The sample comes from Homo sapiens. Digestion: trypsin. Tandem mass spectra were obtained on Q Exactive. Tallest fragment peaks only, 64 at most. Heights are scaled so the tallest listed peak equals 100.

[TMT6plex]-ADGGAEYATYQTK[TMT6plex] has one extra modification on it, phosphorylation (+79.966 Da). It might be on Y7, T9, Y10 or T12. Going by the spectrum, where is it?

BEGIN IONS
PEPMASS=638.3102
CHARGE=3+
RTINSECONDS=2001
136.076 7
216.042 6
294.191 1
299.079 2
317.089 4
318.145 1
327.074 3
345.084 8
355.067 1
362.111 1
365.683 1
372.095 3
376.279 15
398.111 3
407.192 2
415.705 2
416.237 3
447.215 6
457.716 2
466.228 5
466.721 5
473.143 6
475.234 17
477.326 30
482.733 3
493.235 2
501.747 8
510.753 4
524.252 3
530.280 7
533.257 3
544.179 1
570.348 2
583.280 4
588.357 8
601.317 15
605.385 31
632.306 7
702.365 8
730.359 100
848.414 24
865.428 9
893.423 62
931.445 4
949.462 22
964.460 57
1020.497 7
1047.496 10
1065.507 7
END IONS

Compatible with y4 at 848.414 and b9 at 1065.507: Y10. Not compatible: T9. y2 at 477.326 and y3 at 605.385 will fit Y10 but will not fit T12. When tested against y4 at 848.414, b7 at 893.423 and b8 at 964.460, the placement at Y10 holds and the placement at Y7 does not. [TMT6plex]-ADGGAEYATY[Phospho]QTK[TMT6plex], modified at Y10.

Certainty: 99%
What each peak is:
immonium Y	136.076
immonium Y(ph)	216.042
y3-H2O++	294.191
internal-TY[Phospho]-CO	317.089
internal-TY[Phospho]-H2O	327.074
internal-TY[Phospho]	345.084
internal-Y[Phospho]Q	372.095
y1	376.279
y4-H2O++	415.705
b2	416.237
y5-H2O++	466.228
y5-NH3++	466.721
internal-TY[Phospho]Q	473.143
y5++	475.234
y2	477.326
y6-H2O++	501.747
y6++	510.753
b4	530.280
internal-ATY[Phospho]Q	544.179
y7-H2O++	583.280
y3-NH3	588.357
b5	601.317
y3	605.385
p-H2O+++	632.306
a6	702.365
b6	730.359
y4	848.414
a7	865.428
b7	893.423
y5-H2O	931.445
y5	949.462
b8	964.460
y6	1020.497
b9-H2O	1047.496
b9	1065.507